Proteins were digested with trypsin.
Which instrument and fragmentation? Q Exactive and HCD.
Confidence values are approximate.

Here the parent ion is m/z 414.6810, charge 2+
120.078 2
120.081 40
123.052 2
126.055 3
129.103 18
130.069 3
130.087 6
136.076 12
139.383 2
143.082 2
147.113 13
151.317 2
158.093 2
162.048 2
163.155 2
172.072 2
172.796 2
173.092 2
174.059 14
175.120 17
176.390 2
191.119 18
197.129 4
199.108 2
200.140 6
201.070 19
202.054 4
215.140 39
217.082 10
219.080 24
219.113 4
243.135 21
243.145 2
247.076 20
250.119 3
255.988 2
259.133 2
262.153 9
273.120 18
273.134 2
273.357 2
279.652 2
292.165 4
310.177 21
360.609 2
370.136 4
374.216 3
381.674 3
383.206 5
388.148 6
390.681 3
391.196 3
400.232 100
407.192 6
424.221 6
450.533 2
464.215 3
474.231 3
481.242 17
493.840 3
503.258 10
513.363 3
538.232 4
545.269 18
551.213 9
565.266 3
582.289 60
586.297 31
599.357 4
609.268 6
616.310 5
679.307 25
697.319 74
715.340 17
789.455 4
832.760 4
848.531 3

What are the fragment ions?
- 147.113: y1+
- 310.177: y2+
- 424.221: y3+
- 481.242: y4+
- 582.289: y5+
- 697.319: y6+
- 247.076: b2+
- 129.103: y1-H2O+
- 130.087: y1-NH3+
- 292.165: y2-H2O+
- 407.192: y3-NH3+
- 464.215: y4-NH3+
- 565.266: y5-NH3+
- 679.307: y6-H2O+
- 219.080: a2+
- 273.120: internal TGN
- 388.148: internal DTGN
- 136.076: imm. Y

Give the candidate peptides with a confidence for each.
#1 MDTGNYK (near certain)

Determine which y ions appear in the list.
y1, y2, y3, y4, y5 and y6.

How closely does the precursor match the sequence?
Calculated m/z: 414.6815; error: -1.1 ppm.

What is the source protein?
Universal stress protein (THSYN_19965, A0A2K8UBP2), residues 1 to 7.